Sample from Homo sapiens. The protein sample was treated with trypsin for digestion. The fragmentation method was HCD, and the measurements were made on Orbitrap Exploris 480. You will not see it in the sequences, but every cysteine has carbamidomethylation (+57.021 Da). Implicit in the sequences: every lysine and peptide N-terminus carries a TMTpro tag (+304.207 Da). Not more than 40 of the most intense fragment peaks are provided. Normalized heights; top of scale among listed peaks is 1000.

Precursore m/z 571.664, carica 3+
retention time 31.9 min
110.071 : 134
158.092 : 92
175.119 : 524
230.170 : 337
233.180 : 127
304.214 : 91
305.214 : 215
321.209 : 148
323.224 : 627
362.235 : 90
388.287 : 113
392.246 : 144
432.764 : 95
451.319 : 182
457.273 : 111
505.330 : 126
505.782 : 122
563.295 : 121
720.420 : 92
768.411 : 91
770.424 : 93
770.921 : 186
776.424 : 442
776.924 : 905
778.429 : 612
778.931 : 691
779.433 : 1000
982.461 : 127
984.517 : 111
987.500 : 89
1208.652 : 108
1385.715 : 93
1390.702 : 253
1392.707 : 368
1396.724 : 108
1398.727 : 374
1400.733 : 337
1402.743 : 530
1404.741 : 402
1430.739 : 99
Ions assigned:
  175.119 y1
  304.214 y2(2+)
  432.764 y4(2+)
  1208.652 y7
  392.246 b1
  505.330 b2
  720.420 b4
  158.092 y1-17
  305.214 whole tag
Peptide call: SISQEQEKR
How sure: 0.90
PTMs: only the fixed ones
Intensity explained: 14%